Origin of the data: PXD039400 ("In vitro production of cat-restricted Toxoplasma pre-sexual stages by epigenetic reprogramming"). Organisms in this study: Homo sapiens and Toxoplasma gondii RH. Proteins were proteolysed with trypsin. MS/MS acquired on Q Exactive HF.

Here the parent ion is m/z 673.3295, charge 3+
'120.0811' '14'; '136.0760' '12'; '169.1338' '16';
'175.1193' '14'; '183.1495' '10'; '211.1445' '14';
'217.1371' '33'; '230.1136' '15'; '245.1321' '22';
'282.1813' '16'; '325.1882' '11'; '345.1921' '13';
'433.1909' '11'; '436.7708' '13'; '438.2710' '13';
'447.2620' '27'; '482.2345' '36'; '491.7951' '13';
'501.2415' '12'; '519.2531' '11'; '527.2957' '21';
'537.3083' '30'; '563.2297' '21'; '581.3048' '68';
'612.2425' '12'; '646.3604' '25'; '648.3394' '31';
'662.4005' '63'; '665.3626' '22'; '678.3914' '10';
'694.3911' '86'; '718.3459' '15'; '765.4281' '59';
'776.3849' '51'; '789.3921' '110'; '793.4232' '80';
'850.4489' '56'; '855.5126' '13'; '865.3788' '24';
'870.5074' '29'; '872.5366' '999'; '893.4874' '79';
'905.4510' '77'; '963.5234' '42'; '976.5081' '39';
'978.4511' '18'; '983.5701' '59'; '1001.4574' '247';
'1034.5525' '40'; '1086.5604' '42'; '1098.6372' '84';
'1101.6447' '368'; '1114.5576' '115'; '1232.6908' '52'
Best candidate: SPDAVTFM[Oxidation]LM[Oxidation]QAIVGSYR
Estimated probability: 0.90
Mods: oxidation on M8 and oxidation on M10
Calculated monoisotopic mass: 2016.9649 Da
Backbone bonds with an ion: 8 of 17
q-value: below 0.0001
Source protein: Mitochondrial processing peptidase (BN1205_061100, A0A0F7V839)
Residues: 321-338
Measured neutral mass: 2016.967 Da
Residues whose order the peaks leave open: S1-F7, L9-M10, G15-Y17
Assignments:
120.0811  imm(F)
136.0760  imm(Y)
175.1193  y1
482.2345  y4
581.3048  y5
694.3911  y6
718.3459  b7
765.4281  y7
865.3788  b8
893.4874  y8
Likely also present: IMTQPINLIFR, charge 2, m/z 673.39; its peaks: b2 245.1321, y5 662.4005, y7 872.5366, y9 1101.6447, y10 1232.6908